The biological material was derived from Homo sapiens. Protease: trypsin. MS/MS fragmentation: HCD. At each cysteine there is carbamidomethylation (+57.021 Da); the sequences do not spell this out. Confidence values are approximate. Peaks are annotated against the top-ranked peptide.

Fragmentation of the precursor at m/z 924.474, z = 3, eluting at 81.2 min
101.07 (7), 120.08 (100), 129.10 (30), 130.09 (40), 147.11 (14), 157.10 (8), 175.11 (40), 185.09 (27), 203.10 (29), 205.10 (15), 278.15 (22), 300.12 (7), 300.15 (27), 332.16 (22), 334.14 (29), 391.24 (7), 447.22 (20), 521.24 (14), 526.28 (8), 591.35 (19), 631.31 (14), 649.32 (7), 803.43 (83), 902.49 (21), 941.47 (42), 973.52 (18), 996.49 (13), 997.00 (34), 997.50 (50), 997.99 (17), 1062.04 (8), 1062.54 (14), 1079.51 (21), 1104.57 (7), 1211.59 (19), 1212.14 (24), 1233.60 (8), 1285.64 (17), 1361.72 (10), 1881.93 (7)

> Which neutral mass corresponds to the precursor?
Applying (m/z − 1.00728) × 3 yields 2770.400 Da.

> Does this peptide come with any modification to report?
Nope.

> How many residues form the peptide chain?
Its length is 24 residues.

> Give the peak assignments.
101.07 = immonium Q, 120.08 = immonium F, 129.10 = y1-H2O, 130.09 = y1-NH3, 147.11 = y1, 175.11 = a2, 185.09 = b2-H2O, 203.10 = b2, 205.10 = internal-FG, 278.15 = y2, 300.15 = internal-GEL, 332.16 = b3-H2O, 334.14 = internal-FGE, 391.24 = y3, 447.22 = internal-FGEL, 521.24 = internal-PFFE, 526.28 = internal-PDSLL, 591.35 = y5, 631.31 = b6-H2O, 649.32 = b6, 803.43 = y7, 902.49 = y8, 941.47 = y16²⁺, 973.52 = y9, 996.49 = y17-H2O²⁺, 997.00 = y17-NH3²⁺, 997.50 = y17-NH3²⁺ M+1, 1062.04 = y18²⁺, 1062.54 = y18²⁺ M+1, 1104.57 = y10, 1211.59 = y21²⁺, 1233.60 = y11, 1361.72 = y12, 1881.93 = y16

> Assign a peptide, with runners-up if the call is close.
  TTFGELIQPFFEKEMAVPDSLLMK (confidence 99%)

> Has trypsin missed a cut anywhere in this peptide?
Yes; the enzyme missed 1, after K13.